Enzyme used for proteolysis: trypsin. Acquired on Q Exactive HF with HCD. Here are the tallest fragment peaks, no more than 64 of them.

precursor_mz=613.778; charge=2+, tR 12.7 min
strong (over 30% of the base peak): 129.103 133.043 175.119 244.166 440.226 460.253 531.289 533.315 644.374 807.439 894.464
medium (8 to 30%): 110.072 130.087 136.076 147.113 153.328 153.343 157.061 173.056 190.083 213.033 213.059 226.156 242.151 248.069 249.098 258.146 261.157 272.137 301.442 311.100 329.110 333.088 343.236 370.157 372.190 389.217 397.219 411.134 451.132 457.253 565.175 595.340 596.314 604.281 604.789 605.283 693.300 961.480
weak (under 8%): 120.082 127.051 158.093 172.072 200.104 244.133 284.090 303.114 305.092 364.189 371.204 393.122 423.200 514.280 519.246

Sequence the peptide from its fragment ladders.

Given a precursor m/z of 613.778 and a charge of 2+, the neutral mass equals 1225.541 Da.

y series read C-terminus first; origin at water plus a proton (19.018):
y1 147.113: +128.095 = K
y2 261.157: +114.044 = N
y3 389.217: +128.060 = Q
y4 460.253: +71.036 = A
y5 531.289: +71.036 = A
y6 644.374: +113.085 = L/I
y7 807.439: +163.065 = Y
y8 894.464: +87.025 = S
Delta (MH+ - last y): 332.08 = a gap that this step does not resolve

b-ion ladder, read starting at the N-terminus, from a single proton (1.007):
b2 173.056: +172.049 = a gap that fits D + G (order open)
b3 333.088: +160.032 = C(+57.02)

Combined: <172.049>C[+57.0215]SYLAAQNK. These steps give only the mass of each gap. Any L could be I.

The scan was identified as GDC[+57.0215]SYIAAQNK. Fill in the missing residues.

172.049 = GD (calculated 172.048)
The whole peptide comes to 1225.540 Da, against 1225.541 measured.

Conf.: 99%
Marked peaks:
147.113,y1
261.157,y2
389.217,y3
460.253,y4
531.289,y5
644.374,y6
807.439,y7
894.464,y8
173.056,b2
333.088,b3
129.103,y1-H2O
130.087,y1-NH3
244.133,y2-NH3
371.204,y3-H2O
372.190,y3-NH3
519.246,y9-NH3²⁺
565.175,b5-H2O
305.092,a3
364.189,internal SYI
393.122,internal C[+57.0215]SY-H2O
411.134,internal C[+57.0215]SY
133.043,immonium C(cam)
136.076,immonium Y